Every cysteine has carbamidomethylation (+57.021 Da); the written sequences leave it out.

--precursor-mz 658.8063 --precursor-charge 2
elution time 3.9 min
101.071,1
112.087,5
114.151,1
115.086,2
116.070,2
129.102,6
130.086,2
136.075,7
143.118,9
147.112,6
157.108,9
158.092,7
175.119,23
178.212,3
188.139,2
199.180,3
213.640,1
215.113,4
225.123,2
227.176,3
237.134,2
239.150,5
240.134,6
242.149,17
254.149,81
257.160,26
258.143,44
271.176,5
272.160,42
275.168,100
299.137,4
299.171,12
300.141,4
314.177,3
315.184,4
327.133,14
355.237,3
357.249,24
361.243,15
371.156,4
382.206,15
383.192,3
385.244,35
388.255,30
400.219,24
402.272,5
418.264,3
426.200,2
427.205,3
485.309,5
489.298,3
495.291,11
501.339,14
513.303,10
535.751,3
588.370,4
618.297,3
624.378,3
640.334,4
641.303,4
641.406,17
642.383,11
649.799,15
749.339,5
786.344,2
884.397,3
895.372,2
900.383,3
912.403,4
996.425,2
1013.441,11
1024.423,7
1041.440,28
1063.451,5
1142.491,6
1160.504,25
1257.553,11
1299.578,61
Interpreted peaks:
  175.119 y1 +R
  786.344 y6
  900.383 y7 +N
  1063.451 y8 +Y
  1160.504 y9 +P
  618.297 b5
  749.339 b6 +M
  912.403 b7 +Y
  1041.440 b8 +E
  1142.491 b9 +T
  157.108 y1-H2O
  158.092 y1-NH3
  237.134 b2-NH3
  895.372 b7-NH3
  1024.423 b8-NH3
  649.799 precursor-H2O²⁺
  112.087 immonium R-NH3
  136.075 immonium Y
Interpretation: RPYNSMYETR
Estimated probability: 0.99
Molecular formula: C56H85N17O18S; Mass error: +0.1 ppm; Precursor neutral mass: 1315.598 Da

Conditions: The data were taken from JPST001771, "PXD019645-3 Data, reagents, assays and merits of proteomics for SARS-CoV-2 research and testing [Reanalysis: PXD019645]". Conditions of this sample: material: cells. Enzymatic digestion was performed using trypsin. Mass spectrometer used: Orbitrap Fusion Lumos.